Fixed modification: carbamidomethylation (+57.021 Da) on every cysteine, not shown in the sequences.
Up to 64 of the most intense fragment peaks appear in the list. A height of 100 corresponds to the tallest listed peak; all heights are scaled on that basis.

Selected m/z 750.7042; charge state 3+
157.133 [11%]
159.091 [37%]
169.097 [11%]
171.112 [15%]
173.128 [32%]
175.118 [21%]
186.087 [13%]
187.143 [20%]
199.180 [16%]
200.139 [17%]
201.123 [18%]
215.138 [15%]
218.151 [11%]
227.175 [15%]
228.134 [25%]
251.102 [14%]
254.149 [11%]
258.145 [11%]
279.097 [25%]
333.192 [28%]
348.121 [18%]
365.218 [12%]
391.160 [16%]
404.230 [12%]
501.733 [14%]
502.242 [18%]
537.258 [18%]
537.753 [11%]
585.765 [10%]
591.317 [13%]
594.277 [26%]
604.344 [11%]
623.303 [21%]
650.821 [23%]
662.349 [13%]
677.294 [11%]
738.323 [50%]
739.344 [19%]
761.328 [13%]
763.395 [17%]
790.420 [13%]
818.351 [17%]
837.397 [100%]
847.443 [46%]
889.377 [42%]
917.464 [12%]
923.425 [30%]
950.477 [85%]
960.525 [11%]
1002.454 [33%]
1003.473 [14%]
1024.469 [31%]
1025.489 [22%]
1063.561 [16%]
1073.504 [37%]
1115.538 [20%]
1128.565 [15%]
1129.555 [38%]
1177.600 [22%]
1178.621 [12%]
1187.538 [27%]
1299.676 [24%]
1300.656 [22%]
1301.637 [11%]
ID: GAYDRNPDLANLLVDEEFAK (prob. 99%)
Molecular formula: C99H152N26O34
Calculated monoisotopic mass: 2249.0964 Da
Bond coverage: 11 of 19
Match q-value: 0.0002
Observed mass: 2249.091 Da
Residues the ladder does not order: G1-N6, P7-D8, A19-K20
What each peak is: 186.087 is int AN, 199.180 is int LL-CO, 200.139 is y2-H2O, 201.123 is y2-NH3, 218.151 is y2, 227.175 is int LL, 228.134 is int NL, 251.102 is int YD-CO, 279.097 is int YD, 365.218 is y3, 501.733 is b9 2+, 537.258 is b10 2+, 585.765 is b11-NH3 2+, 594.277 is b11 2+, 623.303 is y5, 650.821 is b12 2+, 677.294 is b6, 738.323 is y6, 837.397 is y7, 889.377 is b8, 950.477 is y8, 1002.454 is b9, 1063.561 is y9, 1073.504 is b10, 1177.600 is y10, 1187.538 is b11

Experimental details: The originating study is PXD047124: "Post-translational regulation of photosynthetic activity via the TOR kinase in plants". Biological source: Nicotiana benthamiana. The study asks how TOR kinase regulates the chloroplast ppGpp synthase RSH3. Proteomic runs in Nicotiana benthamiana leaves test proximity labelling of proteins by TurboID-LST8 against a TurboID-YFP control (with or without co-expressed RSH3-GFP, 30 min or 2 h biotin). They also map phosphosites on immunoprecipitated RSH3 N-terminal region-GFP after TOR inhibition with AZD-8055 or a mock control. Conditions of this sample: material: leaf; treatment: biotin labelling; time: 2 h; extract: streptavidin enrichment of biotinylated proteins. Digest: trypsin. The spectra come from Q Exactive, and fragmentation was by HCD.